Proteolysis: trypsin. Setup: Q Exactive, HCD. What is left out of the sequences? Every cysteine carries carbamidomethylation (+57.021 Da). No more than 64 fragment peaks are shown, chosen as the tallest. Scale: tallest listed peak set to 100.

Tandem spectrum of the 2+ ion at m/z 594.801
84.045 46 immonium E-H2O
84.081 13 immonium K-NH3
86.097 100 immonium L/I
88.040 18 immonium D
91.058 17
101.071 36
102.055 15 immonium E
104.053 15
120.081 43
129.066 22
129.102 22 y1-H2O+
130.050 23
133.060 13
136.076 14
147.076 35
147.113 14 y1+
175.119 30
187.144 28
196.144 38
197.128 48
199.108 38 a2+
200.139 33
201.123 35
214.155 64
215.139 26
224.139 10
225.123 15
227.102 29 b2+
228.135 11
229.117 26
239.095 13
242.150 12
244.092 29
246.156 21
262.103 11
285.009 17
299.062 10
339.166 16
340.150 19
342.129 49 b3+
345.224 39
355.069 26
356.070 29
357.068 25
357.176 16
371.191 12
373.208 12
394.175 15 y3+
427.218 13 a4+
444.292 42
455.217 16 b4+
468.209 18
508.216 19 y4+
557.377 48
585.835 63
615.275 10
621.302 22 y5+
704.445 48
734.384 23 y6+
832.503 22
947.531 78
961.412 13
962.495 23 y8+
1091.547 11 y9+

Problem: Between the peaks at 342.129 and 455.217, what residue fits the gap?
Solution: Peak-to-peak difference 113.088; matches leucine or isoleucine (L/I), residue mass 113.084.

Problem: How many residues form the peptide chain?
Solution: 10 residues long.

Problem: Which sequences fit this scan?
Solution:
1. PEDIIINCSK [99%]

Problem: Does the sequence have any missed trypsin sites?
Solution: No missed cleavages.

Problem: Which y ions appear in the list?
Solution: y1, y3, y4, y5, y6, y8 and y9.

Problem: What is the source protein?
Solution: DNA topoisomerase 1 (Top1, Q04750), residues 381 to 390.

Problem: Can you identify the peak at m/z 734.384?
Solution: Ion: y6+. m/z: 734.384. Corresponds to the last 6 residues (IINCSK), charge 1+.